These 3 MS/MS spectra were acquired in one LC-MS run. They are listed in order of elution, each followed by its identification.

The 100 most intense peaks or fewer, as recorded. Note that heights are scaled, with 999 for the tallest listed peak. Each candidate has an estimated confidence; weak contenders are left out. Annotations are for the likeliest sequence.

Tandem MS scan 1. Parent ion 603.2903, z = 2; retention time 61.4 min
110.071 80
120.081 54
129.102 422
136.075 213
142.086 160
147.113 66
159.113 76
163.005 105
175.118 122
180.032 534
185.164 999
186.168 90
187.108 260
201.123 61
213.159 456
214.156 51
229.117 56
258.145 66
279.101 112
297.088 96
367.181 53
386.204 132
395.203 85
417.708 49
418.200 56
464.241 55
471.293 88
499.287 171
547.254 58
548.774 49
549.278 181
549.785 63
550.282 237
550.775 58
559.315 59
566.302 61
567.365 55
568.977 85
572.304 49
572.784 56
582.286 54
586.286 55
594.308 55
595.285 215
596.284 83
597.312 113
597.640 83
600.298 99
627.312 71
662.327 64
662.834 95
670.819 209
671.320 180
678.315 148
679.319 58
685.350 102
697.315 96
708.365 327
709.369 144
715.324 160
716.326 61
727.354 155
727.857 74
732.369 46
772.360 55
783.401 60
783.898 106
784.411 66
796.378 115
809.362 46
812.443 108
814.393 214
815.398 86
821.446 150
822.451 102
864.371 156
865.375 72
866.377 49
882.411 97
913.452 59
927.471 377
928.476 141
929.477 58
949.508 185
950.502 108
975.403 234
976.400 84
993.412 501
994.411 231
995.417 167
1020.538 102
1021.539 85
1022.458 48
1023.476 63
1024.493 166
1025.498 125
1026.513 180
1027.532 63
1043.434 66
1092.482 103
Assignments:
y1: 180.032
a2: 185.164
a2 M+1: 186.168
b2: 213.159
y2: 279.101
b9++: 464.241
y6: 678.315
y6 M+1: 679.319
b8: 812.443
y8: 864.371
y8 M+1: 865.375
y8 M+2: 866.377
b9: 927.471
b9 M+1: 928.476
b9 M+2: 929.477
y9-H2O: 975.403
y9-H2O M+1: 976.400
y9: 993.412
y9 M+1: 994.411
y9 M+2: 995.417
y10: 1092.482
Top candidate: IVEGEKGVDVC[+58.0055] - fairly confident, 90%

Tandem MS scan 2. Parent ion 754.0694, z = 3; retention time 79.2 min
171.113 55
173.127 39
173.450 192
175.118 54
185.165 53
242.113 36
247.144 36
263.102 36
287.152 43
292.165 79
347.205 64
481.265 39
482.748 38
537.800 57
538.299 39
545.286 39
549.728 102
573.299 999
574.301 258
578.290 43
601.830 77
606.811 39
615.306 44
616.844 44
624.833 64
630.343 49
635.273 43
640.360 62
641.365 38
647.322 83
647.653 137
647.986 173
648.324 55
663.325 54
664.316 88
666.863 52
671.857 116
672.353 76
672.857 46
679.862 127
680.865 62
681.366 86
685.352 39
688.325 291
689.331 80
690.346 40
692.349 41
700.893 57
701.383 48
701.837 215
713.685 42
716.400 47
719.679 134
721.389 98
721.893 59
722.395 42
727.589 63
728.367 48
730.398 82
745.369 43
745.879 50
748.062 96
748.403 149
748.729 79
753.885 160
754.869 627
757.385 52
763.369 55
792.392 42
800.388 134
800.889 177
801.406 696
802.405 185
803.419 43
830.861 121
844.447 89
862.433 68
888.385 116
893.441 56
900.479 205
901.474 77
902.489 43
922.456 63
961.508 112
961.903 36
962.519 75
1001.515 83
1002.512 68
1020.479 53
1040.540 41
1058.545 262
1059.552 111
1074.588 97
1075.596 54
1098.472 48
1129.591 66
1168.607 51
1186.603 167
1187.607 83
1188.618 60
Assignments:
internal-IG: 171.113
y1: 175.118
y5++: 287.152
b2: 292.165
y3: 347.205
b8++: 481.265
b9++: 537.800
b9++ M+1: 538.299
y5: 573.299
y5 M+1: 574.301
b11++: 601.830
b12++: 630.343
b5: 635.273
b13-H2O++: 671.857
b13-H2O++ M+1: 672.353
b13-H2O++ M+2: 672.857
y6: 688.325
y6 M+1: 689.331
b14-H2O++: 721.389
b14-H2O++ M+1: 721.893
b14-H2O++ M+2: 722.395
b14++: 730.398
b6-H2O: 745.369
p-H2O+++: 748.062
p-NH3+++: 748.403
b6: 763.369
y7: 801.406
y7 M+1: 802.405
b16++: 844.447
b7: 862.433
y8: 900.479
y8 M+1: 901.474
b8: 961.508
b8 M+1: 962.519
y9: 1001.515
y9 M+1: 1002.512
y10-H2O: 1040.540
y10: 1058.545
y10 M+1: 1059.552
b9: 1074.588
b9 M+1: 1075.596
y11: 1129.591
y12-H2O: 1168.607
y12: 1186.603
y12 M+1: 1187.607
y12 M+2: 1188.618
Top candidate: YKNNDKVVIGAGTVLDPETAR - confident, 99%
Modified residues: none; Precursor error: +0.2 ppm; Order not shown by the fragments: Y1-K2, N3-D5, P17-E18, T19-A20

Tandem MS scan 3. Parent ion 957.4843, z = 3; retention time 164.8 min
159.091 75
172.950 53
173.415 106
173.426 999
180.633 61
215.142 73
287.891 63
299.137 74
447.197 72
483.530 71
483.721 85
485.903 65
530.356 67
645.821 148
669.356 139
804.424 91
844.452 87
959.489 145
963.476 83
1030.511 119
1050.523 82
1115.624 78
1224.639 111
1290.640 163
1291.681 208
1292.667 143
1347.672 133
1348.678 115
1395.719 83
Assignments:
W immonium: 159.091
y11++: 645.821
y7: 844.452
y8: 959.489
y9: 1030.511
b10: 1224.639
y11: 1290.640
y12: 1347.672
y12 M+1: 1348.678
Top candidate: VLTYDYIINEIWGPYADSNNQILR - fairly confident, 90%
Modified residues: none; Precursor error: +0.8 ppm; Order not shown by the fragments: V1-E10, I11-W12, P14-Y15, S18-R24

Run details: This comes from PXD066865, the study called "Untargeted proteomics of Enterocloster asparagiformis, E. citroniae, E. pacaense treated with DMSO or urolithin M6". Recorded for this sample: material: cell lysate; treatment: vehicle (DMSO); time: 4 h. Protease: trypsin. Run on Orbitrap Fusion.